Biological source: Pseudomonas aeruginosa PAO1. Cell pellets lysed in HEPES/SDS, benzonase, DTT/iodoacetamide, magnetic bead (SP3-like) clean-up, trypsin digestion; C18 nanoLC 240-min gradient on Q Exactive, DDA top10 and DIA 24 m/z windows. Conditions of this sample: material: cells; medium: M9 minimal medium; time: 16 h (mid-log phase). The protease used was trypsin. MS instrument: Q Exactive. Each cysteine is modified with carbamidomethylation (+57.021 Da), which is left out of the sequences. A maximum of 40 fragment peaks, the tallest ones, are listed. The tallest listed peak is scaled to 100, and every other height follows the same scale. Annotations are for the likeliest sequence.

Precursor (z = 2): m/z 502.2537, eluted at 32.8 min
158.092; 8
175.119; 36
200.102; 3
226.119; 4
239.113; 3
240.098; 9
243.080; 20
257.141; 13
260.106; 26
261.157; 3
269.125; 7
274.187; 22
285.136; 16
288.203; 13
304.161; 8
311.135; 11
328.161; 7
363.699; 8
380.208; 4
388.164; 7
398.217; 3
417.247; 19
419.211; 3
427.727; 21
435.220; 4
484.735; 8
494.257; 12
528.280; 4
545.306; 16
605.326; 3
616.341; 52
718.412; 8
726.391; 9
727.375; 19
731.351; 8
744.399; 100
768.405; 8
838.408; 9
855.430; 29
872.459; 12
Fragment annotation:
m/z 175.12: y1 +R
m/z 304.16: y2 +E
m/z 417.25: y3 +L
m/z 545.31: y4 +Q
m/z 616.34: y5 +A
m/z 744.40: y6 +Q
m/z 872.46: y7 +Q
m/z 260.11: b2 +MQ
m/z 388.16: b3 +Q
m/z 158.09: y1-NH3
m/z 528.28: y4-NH3
m/z 726.39: y6-H2O
m/z 727.38: y6-NH3
m/z 363.70: y6-H2O++
m/z 855.43: y7-NH3
m/z 427.73: y7-H2O++
m/z 243.08: b2-NH3
m/z 200.10: int. QA
m/z 328.16: int. QQA
Likeliest peptide: MQQAQLER, 0.99
PTMs: none; Intensity explained: 70%; Bond coverage: 7 of 7; Protein's organism: Pseudomonas aeruginosa; Observed mass: 1002.493 Da; Stretches of unproven order: none